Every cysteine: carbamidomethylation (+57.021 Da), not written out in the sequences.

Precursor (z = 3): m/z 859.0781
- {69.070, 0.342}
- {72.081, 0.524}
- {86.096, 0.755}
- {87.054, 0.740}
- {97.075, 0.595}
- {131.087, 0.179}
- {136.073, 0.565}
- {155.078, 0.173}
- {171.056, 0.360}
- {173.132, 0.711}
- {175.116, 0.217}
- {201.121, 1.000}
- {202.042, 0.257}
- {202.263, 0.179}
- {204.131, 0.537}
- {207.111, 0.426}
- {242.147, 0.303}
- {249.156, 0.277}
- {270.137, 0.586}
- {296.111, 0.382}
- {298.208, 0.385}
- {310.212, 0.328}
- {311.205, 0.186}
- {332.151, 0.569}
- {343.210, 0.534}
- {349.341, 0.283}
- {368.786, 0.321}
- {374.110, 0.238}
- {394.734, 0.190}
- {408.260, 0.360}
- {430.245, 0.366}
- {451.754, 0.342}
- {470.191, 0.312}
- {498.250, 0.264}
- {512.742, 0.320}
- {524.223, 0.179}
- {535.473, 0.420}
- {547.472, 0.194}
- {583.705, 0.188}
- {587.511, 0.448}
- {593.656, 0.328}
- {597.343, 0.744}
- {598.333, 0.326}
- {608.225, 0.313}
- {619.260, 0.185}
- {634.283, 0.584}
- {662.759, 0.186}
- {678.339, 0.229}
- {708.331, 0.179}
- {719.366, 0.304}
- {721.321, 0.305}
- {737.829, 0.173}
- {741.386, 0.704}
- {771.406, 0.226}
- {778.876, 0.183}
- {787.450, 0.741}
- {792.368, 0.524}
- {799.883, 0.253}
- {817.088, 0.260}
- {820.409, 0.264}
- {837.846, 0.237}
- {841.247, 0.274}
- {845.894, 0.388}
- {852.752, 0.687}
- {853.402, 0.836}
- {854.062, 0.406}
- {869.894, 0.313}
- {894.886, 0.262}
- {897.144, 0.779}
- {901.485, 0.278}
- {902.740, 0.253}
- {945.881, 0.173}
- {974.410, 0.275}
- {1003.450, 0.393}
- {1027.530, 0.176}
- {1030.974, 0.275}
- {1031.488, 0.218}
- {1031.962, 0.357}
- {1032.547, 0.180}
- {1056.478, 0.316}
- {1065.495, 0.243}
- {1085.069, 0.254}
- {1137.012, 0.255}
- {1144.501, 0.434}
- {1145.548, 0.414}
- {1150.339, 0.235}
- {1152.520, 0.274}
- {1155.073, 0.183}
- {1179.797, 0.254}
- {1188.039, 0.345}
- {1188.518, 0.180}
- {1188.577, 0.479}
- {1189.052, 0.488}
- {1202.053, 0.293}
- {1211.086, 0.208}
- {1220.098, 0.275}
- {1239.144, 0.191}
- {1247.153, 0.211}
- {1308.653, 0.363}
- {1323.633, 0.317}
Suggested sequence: SLSQVLNLMDQFMENPFLSAPR plus a potassium ion in place of a proton (+37.956 Da), site not determined
Confidence: 30%
Not ruled out: something unlisted 70%
Labelled peaks: {"72.081": "Imm-V", "86.096": "Imm-L/I", "87.054": "Imm-N", "175.116": "y1", "201.121": "b2", "207.111": "y4-NH3++", "343.210": "y3", "430.245": "y4", "498.250": "b5-NH3", "787.450": "y7", "792.368": "y20+++", "853.402": "parent-NH3+++", "901.485": "y8", "974.410": "y16++", "1030.974": "y17++", "1188.039": "y20++", "1308.653": "y11"}

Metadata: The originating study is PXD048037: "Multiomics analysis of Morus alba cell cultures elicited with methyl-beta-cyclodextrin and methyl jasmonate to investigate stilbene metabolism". The sample material stems from Morus alba. Recorded for this sample: material: suspension culture cells; extract: total protein, phenol extraction, tryptic digest. The enzyme used for digestion was trypsin. The peptide ions were fragmented by CID; the mass spectrometer was 6550 iFunnel Q-TOF LC/MS.